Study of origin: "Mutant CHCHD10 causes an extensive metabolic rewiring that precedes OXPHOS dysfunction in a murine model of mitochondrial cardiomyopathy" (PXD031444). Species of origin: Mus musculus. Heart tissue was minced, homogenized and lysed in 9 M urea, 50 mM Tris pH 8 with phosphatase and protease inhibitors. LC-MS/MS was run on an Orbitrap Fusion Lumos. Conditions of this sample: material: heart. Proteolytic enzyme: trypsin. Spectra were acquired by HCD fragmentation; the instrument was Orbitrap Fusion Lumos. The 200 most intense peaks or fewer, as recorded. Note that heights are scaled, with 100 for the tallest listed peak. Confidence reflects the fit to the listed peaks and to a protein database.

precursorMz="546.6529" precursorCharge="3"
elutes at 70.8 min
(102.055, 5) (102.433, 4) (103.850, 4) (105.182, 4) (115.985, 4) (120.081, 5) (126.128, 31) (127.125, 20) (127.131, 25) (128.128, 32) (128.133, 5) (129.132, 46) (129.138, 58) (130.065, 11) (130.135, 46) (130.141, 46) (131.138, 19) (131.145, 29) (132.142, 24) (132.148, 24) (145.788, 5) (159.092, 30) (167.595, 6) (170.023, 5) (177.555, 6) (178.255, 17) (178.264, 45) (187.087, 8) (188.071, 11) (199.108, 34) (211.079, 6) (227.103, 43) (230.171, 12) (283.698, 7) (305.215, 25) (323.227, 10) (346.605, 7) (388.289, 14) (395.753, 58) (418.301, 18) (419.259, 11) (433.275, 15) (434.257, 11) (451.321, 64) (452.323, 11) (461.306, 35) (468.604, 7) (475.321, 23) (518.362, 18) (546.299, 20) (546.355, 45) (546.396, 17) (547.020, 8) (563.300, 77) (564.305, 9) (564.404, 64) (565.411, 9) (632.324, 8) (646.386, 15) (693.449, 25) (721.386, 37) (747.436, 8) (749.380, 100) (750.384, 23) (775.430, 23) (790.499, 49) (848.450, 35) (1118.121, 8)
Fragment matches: y1 +K(tmtpro) 451.32, y2 +L 564.40, y3 +E 693.45, y4 +P 790.50, y4++ 395.75, b1 +(tmtpro)-E 434.26, b2 +E 563.30, b3 +W 749.38, b4 +V 848.45, y2-H2O 546.40, a3 721.39, internal PE-CO 199.11, internal PE 227.10, Imm-E 102.06, Imm-W 159.09, whole tag 305.22, tag reporter 126.13, tag reporter 127.13, tag reporter 127.13, tag reporter 128.13, tag reporter 128.13, tag reporter 129.13, tag reporter 129.14, tag reporter 130.14, tag reporter 130.14, tag reporter 131.14, tag reporter 131.15, tag reporter 132.14, tag reporter 132.15, y1 iso1 452.32, b2 iso1 564.31, y2 iso1 565.41, b3 iso1 750.38
Peptide candidates: {"(tmtpro)-EEWVPELK(tmtpro)": "confident"}
Modifications: a TMTpro tag on the N-terminus and a TMTpro tag on K8; Theoretical neutral mass: 1636.9322 Da; Intensity explained: 71%; Order not fixed by the main ion series: none